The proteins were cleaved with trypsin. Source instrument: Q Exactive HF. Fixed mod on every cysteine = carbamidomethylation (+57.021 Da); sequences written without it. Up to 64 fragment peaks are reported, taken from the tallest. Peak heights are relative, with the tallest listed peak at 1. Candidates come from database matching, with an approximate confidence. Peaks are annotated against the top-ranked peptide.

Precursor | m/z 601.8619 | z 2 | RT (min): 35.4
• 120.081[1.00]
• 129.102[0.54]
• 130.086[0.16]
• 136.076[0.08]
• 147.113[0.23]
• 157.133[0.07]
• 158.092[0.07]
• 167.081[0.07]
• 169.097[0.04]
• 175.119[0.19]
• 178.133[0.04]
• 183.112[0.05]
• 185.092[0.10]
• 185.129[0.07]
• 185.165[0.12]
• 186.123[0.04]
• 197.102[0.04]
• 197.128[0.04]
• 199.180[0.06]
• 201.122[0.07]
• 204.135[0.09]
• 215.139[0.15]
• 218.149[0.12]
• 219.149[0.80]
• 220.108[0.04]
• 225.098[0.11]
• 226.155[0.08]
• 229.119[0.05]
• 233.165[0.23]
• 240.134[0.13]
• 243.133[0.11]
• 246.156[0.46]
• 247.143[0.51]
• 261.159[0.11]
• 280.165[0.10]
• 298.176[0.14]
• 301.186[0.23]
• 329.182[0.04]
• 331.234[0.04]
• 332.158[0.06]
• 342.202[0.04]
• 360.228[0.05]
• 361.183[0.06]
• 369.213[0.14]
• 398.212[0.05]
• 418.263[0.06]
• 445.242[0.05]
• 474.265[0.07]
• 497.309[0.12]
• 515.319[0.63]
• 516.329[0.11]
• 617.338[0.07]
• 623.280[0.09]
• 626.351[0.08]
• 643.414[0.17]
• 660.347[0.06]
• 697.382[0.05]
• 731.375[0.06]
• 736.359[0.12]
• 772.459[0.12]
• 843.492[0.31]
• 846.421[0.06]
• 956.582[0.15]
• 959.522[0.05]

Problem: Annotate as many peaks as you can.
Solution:
- imm F, 120.081
- y1-H2O, 129.102
- y1-NH3, 130.086
- y1, 147.113
- internal IA-CO, 157.133
- internal PS-H2O, 167.081
- internal PS, 185.092
- internal IA, 185.129
- y2-NH3, 201.122
- y2, 218.149
- a2, 219.149
- internal KP, 226.155
- internal FI-CO, 233.165
- b2, 247.143
- internal FI, 261.159
- internal PSL-H2O, 280.165
- internal PSL, 298.176
- internal AEK, 329.182
- y3, 331.234
- b3, 360.228
- internal PSLA, 369.213
- y4, 418.263
- y5-H2O, 497.309
- y5, 515.319
- y6, 643.414
- y7, 772.459
- y8, 843.492
- y9, 956.582

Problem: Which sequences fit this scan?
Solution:
1. VFIAEKPSLAK: confident